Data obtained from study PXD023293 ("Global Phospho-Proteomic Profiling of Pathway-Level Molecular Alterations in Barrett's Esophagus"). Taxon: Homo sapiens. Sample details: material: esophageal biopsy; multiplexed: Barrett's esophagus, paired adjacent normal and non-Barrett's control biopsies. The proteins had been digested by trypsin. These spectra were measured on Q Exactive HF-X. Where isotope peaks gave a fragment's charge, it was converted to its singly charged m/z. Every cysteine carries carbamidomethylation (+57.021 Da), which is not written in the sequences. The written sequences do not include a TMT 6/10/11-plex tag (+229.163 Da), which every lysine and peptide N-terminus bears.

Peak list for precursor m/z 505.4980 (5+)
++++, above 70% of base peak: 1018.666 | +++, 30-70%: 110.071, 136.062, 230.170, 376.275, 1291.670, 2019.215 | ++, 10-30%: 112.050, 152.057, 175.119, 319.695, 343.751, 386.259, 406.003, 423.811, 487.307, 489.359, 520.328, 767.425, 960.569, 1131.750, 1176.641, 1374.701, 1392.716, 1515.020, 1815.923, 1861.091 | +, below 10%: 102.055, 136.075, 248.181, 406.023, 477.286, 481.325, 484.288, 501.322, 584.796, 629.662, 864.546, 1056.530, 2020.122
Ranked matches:
1) VKCNTDDTIGDLKK (confidence 0.95)
Formula: C98[13C]16H195N23[15N]4O33S; Mass error: -0.5 ppm; Cleavages seen: 9 of 13; Precursor neutral mass: 2522.454 Da
Peak labels:
  376.275 y1
  423.811 y3(2+)
  481.325 y4(2+)
  1018.666 y5
  1131.750 y6
  343.751 b2(2+)
  960.569 b4
  1176.641 b6
  1291.670 b7
  1392.716 b8
  501.322 y5-17(2+)
  1374.701 b8-18
  230.170 tag ion